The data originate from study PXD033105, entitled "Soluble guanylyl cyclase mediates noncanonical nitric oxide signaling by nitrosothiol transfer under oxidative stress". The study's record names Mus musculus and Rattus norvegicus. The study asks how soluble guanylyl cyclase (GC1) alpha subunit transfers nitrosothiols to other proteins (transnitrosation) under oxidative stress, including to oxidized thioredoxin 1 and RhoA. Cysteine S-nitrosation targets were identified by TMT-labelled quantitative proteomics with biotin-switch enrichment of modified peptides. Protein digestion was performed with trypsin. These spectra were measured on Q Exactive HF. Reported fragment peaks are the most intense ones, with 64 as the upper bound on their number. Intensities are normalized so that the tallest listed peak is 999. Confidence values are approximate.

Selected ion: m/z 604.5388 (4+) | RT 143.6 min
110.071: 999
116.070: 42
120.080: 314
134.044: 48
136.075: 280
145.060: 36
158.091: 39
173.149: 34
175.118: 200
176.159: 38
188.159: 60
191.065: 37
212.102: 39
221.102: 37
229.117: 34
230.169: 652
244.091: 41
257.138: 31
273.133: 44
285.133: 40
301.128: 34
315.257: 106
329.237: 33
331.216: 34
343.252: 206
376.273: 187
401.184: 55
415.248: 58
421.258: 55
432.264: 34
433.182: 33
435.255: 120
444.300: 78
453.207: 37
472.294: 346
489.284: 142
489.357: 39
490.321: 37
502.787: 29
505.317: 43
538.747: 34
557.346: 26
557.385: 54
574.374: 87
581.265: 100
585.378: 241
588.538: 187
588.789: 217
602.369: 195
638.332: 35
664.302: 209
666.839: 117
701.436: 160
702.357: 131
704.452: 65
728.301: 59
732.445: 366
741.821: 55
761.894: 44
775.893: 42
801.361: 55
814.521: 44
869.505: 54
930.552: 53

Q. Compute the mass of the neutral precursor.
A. 2414.126 Da; that is (m/z − 1.00728) times 4.

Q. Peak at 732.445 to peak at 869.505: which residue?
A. With a residue mass of 137.059, histidine (H) matches the gap of 137.060.

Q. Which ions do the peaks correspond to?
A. 110.071 [H immonium], 120.080 [F immonium], 136.075 [Y immonium], 158.091 [y1-NH3], 175.118 [y1], 230.169 [tag ion], 244.091 [internal-QD], 257.138 [internal-FH-CO], 273.133 [internal-HY-CO], 285.133 [internal-FH], 301.128 [internal-HY], 315.257 [a1], 343.252 [b1], 401.184 [y6-CH4SO^2], 433.182 [y6^2], 435.255 [b5^2], 444.300 [a2], 453.207 [y3], 472.294 [b2], 557.385 [a3], 581.265 [y4], 585.378 [b3], 588.538 [precursor-CH4SO^4], 588.789 [precursor-CH4SO^4 isotope], 638.332 [b8^2], 664.302 [y5-CH4SO], 666.839 [b9^2], 702.357 [b10^2], 704.452 [a4], 728.301 [y5], 732.445 [b4], 775.893 [b11^2], 801.361 [y6-CH4SO], 869.505 [b5]

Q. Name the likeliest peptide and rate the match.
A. [TMT6plex]-IELFHYQDGAFHM[Oxidation]QYDR
Est. probability: 99%
Other contenders: none

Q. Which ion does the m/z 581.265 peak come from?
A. The signal at m/z 581.265 is annotated y4: the last 4 residues (QYDR), charge 1+.